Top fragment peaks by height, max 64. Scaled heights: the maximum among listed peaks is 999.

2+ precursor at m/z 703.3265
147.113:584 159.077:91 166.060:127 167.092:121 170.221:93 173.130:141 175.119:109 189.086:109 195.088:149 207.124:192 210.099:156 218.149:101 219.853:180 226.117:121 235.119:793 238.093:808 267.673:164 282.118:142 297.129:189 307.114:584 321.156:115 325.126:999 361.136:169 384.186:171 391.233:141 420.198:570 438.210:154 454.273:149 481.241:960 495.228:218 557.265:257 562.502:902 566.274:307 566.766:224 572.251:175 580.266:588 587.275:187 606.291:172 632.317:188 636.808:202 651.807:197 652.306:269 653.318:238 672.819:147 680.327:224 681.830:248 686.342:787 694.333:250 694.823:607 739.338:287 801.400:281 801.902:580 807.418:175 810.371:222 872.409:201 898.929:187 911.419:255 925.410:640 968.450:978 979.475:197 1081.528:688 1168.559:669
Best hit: [Carbamyl]-GHSLGTASGNPHLD, near certain, 99%
Modified residues: carbamylation on the N-terminus | Monoisotopic mass: 1404.6382 Da | Mass error: +0.2 ppm | Share of listed intensity explained: 59% | Source protein: Deubiquitinating protein VCPIP1 (VCPIP1, Q96JH7) | Position in protein: 1029-1042 | Organism: Homo sapiens | Observed mass: 1404.638 Da | Order taken from the database: G9-N10
Ions assigned:
| m/z | ion |
|---|---|
| 325.13 | b(3) |
| 968.45 | y(10) |
| 481.24 | y(4) |
| 238.09 | b(2) |
| 235.12 | int. PH |
| 1081.53 | y(11) |
| 1168.56 | y(12) |
| 925.41 | b(10) |
| 694.82 | precursor-17^2 |
| 580.27 | b(12)^2 |
| 307.11 | b(3)-18 |
| 420.20 | b(4)-18 |
| 739.34 | y(7) |
| 652.31 | y(6) |
| 911.42 | y(9) |
| 694.33 | precursor-18^2 |
| 653.32 | y(13)^2 |
| 810.37 | y(8) |
| 495.23 | b(5) |
| 636.81 | b(13)^2 |
| 207.12 | int. PH-28 |
| 297.13 | a(3) |
| 384.19 | y(3) |
| 210.10 | a(2) |
| 438.21 | b(4) |
| 159.08 | int. GT |

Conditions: The specimen is from Homo sapiens. Sample conditions: strain: NB4; material: cells; medium: RPMI-1640; method: label-free nanoLC-MS/MS, Q Exactive, Top10 HCD. Fragmentation was carried out by HCD.